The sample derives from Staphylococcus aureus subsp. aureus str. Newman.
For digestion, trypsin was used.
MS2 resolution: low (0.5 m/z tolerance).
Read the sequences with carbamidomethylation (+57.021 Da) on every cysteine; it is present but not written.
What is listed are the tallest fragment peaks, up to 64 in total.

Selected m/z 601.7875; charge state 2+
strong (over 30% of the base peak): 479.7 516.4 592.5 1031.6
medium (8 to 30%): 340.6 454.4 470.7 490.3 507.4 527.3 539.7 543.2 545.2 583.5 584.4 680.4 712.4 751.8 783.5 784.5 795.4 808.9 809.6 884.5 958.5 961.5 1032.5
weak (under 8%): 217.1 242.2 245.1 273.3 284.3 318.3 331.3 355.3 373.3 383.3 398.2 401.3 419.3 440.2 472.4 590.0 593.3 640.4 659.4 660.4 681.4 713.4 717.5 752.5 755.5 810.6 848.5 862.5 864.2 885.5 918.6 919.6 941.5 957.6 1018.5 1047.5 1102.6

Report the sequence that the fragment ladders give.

The precursor sits at m/z 601.7875 with charge 2+, so the neutral mass is 1201.560 Da.

y ladder, starting at 19.018 for water plus a proton, read from the C-terminus:
y ion 242.2: +223.2 = a gap, not read here
y ion 355.3: +113.1 = L/I
y ion 543.2: +187.9 = a mass that would fit G + M, or S + T
y ion 680.4: +137.2 = H
y ion 795.4: +115.0 = D
y ion 958.5: +163.1 = Y
From the final y ion to the whole peptide (MH+): 244.1 = a mass that would fit D + E, or F + P, or L/I + M, or M(+15.99) + P

Take a proton (1.007) as the start and read the b series from the N-terminus:
b2 245.1: +244.1 = a mass that would fit D + E, or F + P, or L/I + M, or M(+15.99) + P
b ion 660.4: +415.3 = a gap, not read here
b ion 717.5: +57.1 = G
b ion 848.5: +131.0 = M
b ion 961.5: +113.0 = L/I
b ion 1018.5: +57.0 = G
Whole peptide (MH+, less water) minus the last b ion: 166.1 = a gap, not read here

Result: [gap 244.1]YDHGMLG[gap 166.1], incomplete where a mass is shown. Each L may be isoleucine.

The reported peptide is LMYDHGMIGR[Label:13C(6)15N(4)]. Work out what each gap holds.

- LM: calculated 244.125, observed 244.1
- R[Label:13C(6)15N(4)]: calculated 166.109, observed 166.1
Its calculated mass is 1201.561 Da, and the precursor gives 1201.560.

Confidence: 0.99
Fragment matches: y2 at 242.2, y3 at 355.3, y5 at 543.2, y6 at 680.4, y7 at 795.4, y7 2+ at 398.2, y8 at 958.5, y8 2+ at 479.7, y9 2+ at 545.2, b2 at 245.1, b5 at 660.4, b6 at 717.5, b7 at 848.5, b8 at 961.5, b9 at 1018.5, y8-NH3 at 941.5, a2 at 217.1, precursor-H2O 2+ at 592.5, y6 13C at 681.4